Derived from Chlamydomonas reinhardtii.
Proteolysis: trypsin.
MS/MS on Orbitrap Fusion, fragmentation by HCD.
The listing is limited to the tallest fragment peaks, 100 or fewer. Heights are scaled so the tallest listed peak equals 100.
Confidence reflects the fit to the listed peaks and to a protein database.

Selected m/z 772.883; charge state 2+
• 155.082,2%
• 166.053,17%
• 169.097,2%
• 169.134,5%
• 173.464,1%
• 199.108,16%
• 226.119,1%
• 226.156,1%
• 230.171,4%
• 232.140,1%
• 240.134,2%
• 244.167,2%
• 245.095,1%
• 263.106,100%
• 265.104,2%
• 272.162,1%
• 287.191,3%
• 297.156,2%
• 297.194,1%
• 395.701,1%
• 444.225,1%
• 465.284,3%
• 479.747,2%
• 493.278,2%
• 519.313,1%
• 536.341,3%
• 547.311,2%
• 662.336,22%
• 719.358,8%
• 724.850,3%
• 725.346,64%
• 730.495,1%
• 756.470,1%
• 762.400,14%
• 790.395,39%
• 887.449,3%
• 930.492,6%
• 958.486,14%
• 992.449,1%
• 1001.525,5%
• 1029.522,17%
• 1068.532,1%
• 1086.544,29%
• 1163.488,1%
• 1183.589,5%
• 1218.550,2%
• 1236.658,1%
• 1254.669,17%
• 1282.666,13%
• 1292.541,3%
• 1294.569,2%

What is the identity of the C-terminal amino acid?
M = methionine.

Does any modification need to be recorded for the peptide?
Yes, it has a TMT 6/10/11-plex tag on the N-terminus and oxidation on M14.

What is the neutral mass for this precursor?
With 1.00728 as the proton mass, (m/z − 1.00728) × 2 = 1543.751 Da.

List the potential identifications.
[TMT6plex]-GPYDGAPAAGPVPM[Oxidation] (almost certain, 99%)

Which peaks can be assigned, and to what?
mz,ion
166.053,y1
263.106,y2
287.191,b1
547.311,b3
662.336,b4
719.358,b5
790.395,b6
887.449,b7
958.486,b8
1029.522,b9
1086.544,b10
1183.589,b11
1282.666,b12
199.108,y2-64
245.095,y2-18
1068.532,b10-18
519.313,a3
762.400,a6
930.492,a8
1001.525,a9
1254.669,a12
155.082,internal-GP
169.097,internal-AP
226.119,internal-GAP
240.134,internal-APA
297.156,internal-GAPA
493.278,internal-PAAGPV
230.171,intact tag

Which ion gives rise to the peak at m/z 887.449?
Ion: b7. m/z: 887.449. Corresponds to the first 7 residues (GPYDGAP), charge 1+.

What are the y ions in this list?
y1 and y2.

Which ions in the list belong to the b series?
b1, b3, b4, b5, b6, b7, b8, b9, b10, b11 and b12.